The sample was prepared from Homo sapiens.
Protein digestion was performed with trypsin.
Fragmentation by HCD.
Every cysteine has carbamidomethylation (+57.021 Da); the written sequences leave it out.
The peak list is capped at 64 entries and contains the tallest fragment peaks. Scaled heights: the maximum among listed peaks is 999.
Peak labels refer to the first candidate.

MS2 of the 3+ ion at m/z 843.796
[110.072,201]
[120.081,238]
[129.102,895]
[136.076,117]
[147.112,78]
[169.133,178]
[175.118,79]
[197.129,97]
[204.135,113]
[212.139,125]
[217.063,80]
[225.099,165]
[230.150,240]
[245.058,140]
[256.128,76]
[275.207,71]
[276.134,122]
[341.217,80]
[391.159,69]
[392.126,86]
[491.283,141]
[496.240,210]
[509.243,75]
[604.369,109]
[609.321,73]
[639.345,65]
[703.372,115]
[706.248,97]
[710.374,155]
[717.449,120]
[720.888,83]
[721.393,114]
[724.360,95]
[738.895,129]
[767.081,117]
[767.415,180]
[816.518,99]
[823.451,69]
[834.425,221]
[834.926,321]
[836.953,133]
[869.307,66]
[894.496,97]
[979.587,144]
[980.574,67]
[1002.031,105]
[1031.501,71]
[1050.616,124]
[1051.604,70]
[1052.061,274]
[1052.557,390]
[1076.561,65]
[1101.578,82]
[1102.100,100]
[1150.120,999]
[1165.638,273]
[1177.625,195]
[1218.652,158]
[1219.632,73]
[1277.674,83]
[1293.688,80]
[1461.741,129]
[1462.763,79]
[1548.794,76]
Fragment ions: 1150.120 is y21^2+ | 129.102 is y1-H2O | 1052.557 is y19^2+ isotope | 1052.061 is y19^2+ | 230.150 is b2 | 496.240 is y4 | 767.415 is y21^3+ isotope | 710.374 is y6 | 491.283 is LTIY internal | 212.139 is b2-H2O | 136.076 is imm(Y) | 767.081 is y21^3+ | 204.135 is y2 | 894.496 is y8 | 724.360 is y13-NH3^2+ | 1101.578 is y20^2+ | 147.112 is y1 | 609.321 is y5 | 823.451 is y7
Top hit: TKPVTGNLRPEEALQALTIYEGK as its M+1 isotope (0.90)
Chemical formula: C112H186N30O36; Calculated monoisotopic mass: 2527.3646 Da; Share of listed intensity explained: 46%; Bonds covered: 10 of 22; Protein: Cytoplasmic dynein 1 heavy chain 1 (DYNC1H1, Q14204); Protein positions: 1264-1286; Organism: Homo sapiens; Precursor neutral mass: 2528.366 Da (M+1 peak)